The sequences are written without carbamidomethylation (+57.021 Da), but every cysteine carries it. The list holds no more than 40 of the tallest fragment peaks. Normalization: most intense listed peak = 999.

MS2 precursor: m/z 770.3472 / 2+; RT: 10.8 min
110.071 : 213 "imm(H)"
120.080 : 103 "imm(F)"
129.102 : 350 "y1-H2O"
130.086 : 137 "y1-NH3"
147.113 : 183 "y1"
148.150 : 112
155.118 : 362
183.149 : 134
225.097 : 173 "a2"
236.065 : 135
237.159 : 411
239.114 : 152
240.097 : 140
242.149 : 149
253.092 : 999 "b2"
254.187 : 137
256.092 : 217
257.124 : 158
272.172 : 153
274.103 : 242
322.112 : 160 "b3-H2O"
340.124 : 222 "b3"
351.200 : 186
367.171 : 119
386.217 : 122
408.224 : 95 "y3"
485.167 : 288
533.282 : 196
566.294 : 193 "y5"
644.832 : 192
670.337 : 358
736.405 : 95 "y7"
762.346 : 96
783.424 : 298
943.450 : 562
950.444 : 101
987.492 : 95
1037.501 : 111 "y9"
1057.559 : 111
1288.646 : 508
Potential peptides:
* DHSYWDVASANFK: 99%
Formula: C70H94N18O22
Calculated mass: 1538.6790 Da
Precursor error: +0.5 ppm
Explained intensity: 35%
Backbone bonds with an ion: 7 of 12
Neutral mass: 1538.680 Da

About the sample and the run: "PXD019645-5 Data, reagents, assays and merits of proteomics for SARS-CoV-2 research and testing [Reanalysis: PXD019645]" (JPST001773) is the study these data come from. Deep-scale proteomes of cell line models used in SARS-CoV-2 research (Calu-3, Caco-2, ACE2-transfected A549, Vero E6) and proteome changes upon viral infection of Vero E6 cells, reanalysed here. Proteins were cut into peptides with trypsin. The mass spectrometer used for acquisition was Orbitrap Fusion Lumos.